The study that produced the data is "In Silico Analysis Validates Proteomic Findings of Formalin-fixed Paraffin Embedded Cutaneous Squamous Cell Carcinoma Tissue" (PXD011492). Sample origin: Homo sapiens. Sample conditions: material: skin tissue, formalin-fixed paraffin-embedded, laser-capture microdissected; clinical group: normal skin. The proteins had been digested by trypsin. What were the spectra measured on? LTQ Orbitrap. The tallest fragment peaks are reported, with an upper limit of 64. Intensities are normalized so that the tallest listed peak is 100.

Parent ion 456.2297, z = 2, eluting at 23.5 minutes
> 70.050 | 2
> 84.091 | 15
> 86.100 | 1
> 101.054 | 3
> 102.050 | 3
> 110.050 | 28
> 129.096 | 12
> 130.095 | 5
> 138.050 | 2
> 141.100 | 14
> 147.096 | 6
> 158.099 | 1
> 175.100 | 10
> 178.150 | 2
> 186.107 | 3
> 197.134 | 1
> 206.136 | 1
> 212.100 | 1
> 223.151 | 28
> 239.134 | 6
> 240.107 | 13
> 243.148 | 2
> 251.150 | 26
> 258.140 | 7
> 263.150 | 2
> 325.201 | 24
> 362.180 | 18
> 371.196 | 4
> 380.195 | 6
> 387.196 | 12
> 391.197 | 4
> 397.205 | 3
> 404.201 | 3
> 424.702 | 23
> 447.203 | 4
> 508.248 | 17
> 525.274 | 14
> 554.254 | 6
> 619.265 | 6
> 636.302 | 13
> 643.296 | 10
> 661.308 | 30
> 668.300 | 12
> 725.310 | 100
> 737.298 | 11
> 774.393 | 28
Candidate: HLEQQEK, high, 98%
Molecular formula: C38H62N12O14
Error: -6.6 ppm
Matched intensity: 33%
Bonds covered: 5 of 6
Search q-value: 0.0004
Protein: Involucrin (IVL, P07476)
Taxon: Homo sapiens
Ion assignments:
> 70.050 | 2 ?
> 84.091 | 15 ?
> 86.100 | 1 ?
> 101.054 | 3 ?
> 102.050 | 3 ?
> 110.050 | 28 ?
> 129.096 | 12 ?
> 130.095 | 5 ?
> 138.050 | 2 ?
> 141.100 | 14 ?
> 147.096 | 6 ?
> 158.099 | 1 ?
> 175.100 | 10 ?
> 178.150 | 2 ?
> 186.107 | 3 ?
> 197.134 | 1 ?
> 206.136 | 1 ?
> 212.100 | 1 ?
> 223.151 | 28 a2
> 239.134 | 6 ?
> 240.107 | 13 ?
> 243.148 | 2 ?
> 251.150 | 26 b2
> 258.140 | 7 y2-H2O
> 263.150 | 2 ?
> 325.201 | 24 ?
> 362.180 | 18 b3-H2O
> 371.196 | 4 ?
> 380.195 | 6 b3
> 387.196 | 12 ?
> 391.197 | 4 ?
> 397.205 | 3 ?
> 404.201 | 3 ?
> 424.702 | 23 ?
> 447.203 | 4 ?
> 508.248 | 17 b4
> 525.274 | 14 ?
> 554.254 | 6 ?
> 619.265 | 6 ?
> 636.302 | 13 b5
> 643.296 | 10 y5-H2O
> 661.308 | 30 y5
> 668.300 | 12 ?
> 725.310 | 100 ?
> 737.298 | 11 ?
> 774.393 | 28 y6